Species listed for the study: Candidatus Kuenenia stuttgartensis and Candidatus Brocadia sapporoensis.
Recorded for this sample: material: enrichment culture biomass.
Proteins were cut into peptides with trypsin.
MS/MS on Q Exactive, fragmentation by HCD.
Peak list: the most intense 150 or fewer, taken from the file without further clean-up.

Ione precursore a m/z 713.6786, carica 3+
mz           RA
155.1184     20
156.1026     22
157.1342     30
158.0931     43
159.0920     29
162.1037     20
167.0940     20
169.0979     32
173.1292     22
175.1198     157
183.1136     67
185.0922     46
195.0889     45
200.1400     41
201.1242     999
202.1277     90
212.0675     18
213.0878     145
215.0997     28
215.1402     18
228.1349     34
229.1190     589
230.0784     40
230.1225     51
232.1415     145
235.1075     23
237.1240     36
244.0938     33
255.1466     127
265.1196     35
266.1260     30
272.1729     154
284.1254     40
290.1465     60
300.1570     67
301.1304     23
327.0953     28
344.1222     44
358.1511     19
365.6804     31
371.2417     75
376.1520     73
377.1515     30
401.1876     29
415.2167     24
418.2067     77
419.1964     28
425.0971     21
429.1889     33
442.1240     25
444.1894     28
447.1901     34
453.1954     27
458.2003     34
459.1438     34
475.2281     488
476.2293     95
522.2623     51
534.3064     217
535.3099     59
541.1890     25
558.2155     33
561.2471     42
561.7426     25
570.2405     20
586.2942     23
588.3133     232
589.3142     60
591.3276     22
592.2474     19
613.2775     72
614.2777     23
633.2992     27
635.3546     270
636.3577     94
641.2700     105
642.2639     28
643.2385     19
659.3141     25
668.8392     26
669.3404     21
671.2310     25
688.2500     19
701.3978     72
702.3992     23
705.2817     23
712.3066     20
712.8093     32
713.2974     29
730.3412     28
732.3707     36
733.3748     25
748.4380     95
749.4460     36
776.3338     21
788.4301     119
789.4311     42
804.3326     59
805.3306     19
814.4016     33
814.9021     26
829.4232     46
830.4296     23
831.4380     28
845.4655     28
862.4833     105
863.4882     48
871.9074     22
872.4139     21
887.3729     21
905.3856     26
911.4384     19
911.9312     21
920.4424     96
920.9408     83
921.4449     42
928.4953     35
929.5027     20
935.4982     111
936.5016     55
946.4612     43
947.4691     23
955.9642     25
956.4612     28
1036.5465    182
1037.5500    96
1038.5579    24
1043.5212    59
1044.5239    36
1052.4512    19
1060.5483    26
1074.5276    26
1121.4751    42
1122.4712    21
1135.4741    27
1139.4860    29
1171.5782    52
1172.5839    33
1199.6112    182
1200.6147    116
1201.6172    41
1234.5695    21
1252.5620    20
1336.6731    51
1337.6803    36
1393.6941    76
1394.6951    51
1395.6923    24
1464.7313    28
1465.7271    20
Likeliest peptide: DLAPDYAGHYTFSLIGGEGR
Reliability: 80%
Competing matches: DLAPDYAGHYTFSLLGGEGR (prob. 15%)
The I/L forms fit the peaks equally well.
Observed mass: 2138.014 Da
Fragment annotation (top candidate): a2 (201.1242) | b2 (229.1190) | y5 (475.2281) | y6 (588.3133) | y11 (1199.6112) | y10 (1036.5465) | y1 (175.1198) | int. PD (213.0878) | y2 (232.1415) | y8 (788.4301) | y11 isotope (1200.6147) | y9 (935.4982) | int. PDYAGH (641.2700) | y17 2+ (920.4424) | y10 isotope (1037.5500) | y5 isotope (476.2293) | a2 isotope (202.1277) | y17 2+ isotope (920.9408) | y4 (418.2067) | y13 (1393.6941) | int. PDY (376.1520) | y7 (701.3978) | b3 (300.1570) | y6 isotope (589.3142) | y9 isotope (936.5016) | y12 (1336.6731) | b2 isotope (230.1225) | y13 isotope (1394.6951) | int. PD-CO (185.0922) | int. GH (195.0889) | y1-NH3 (158.0931) | y8 isotope (789.4311) | y17 2+ 2nd isotope (921.4449) | y11 2nd isotope (1201.6172) | int. APD (284.1254) | int. YT-CO (237.1240) | y12 isotope (1337.6803) | int. YT (265.1196) | int. APDY (447.1901) | y5-NH3 (458.2003) | int. IGG (228.1349) | int. YAGH (429.1889) | int. GGE (244.0938) | y15 2+ (814.4016) | int. AP (169.0979) | int. AGH (266.1260) | int. PDY isotope (377.1515) | y14 (1464.7313) | y18 2+ isotope (956.4612) | y12 2+ (668.8392) | y15 2+ isotope (814.9021) | y18 2+ (955.9642) | y13 2nd isotope (1395.6923) | y10 2nd isotope (1038.5579) | y7 isotope (702.3992) | int. YA (235.1075) | int. HY (301.1304) | y16 2+ (871.9074) | y16 2+ isotope (872.4139) | y12 2+ isotope (669.3404) | y14 isotope (1465.7271) | int. GH-CO (167.0940) | int. GHY (358.1511) | y17-H2O 2+ (911.4384)